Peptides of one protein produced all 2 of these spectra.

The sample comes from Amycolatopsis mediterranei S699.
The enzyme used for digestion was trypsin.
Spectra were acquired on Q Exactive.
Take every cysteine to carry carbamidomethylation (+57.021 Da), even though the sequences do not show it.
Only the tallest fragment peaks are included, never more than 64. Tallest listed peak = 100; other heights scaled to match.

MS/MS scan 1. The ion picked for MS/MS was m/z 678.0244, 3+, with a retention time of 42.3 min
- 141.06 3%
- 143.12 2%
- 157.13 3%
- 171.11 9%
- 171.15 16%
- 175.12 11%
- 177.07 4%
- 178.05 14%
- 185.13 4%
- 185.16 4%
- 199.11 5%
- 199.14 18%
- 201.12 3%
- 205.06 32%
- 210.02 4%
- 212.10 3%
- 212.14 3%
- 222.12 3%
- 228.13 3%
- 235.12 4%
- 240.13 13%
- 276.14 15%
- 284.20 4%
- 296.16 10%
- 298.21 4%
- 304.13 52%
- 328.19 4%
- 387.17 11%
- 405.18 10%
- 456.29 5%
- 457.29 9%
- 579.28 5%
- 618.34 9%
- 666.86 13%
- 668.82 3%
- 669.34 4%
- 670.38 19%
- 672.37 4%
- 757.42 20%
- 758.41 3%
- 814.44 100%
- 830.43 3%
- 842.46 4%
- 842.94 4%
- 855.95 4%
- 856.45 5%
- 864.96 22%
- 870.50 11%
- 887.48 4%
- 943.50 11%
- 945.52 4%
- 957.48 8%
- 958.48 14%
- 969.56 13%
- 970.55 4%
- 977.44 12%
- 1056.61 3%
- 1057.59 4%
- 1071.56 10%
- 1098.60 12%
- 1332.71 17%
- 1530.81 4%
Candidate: M[+15.9949]GVTPPTPHEVLSPGELVR (0.99)
Ion assignments:
814.44: y15^2
304.13: b3
205.06: b2
864.96: y16^2
757.42: y7
670.38: y6
1332.71: y12
276.14: a3
969.56: y9
666.86: y12^2
240.13: b3-CH4SO
1098.60: y10
870.50: y8
387.17: b4-H2O
175.12: y1
405.18: b4
296.16: int TPP
618.34: y11^2
171.11: int TP-CO
856.45: y16-NH3^2
199.11: int TP
235.12: int PH
177.07: a2
1530.81: y14
855.95: y16-H2O^2
201.12: int VT
141.06: b2-CH4SO

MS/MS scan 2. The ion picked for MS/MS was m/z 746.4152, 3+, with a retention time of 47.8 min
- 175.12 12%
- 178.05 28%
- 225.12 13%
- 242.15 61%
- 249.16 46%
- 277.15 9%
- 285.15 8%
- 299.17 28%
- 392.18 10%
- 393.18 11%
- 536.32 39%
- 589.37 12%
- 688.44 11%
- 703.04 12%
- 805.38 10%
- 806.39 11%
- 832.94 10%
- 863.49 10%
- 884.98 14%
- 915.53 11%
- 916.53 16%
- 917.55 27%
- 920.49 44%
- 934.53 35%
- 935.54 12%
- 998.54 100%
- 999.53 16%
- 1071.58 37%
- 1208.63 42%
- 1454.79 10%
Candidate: LQGVASQVFVHHALVDYVVR (0.99)
Ion assignments:
998.54: y18^2
242.15: b2
920.49: y16^2
1208.63: y10
536.32: y4
1071.58: y9
934.53: y8
299.17: b3
916.53: y8-H2O
884.98: y15^2
225.12: b2-NH3
175.12: y1
832.94: y14-NH3^2
1454.79: y12
863.49: y7

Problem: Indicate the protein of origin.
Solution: MoxR-like ATPase (RAM_25205, A0A9R0NZL5).

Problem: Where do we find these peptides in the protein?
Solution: MGVTPPTPHEVLSPGELVR (204-222), LQGVASQVFVHHALVDYVVR (223-242).

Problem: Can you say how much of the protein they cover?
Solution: Sequence coverage: 39/357 residues, 11%.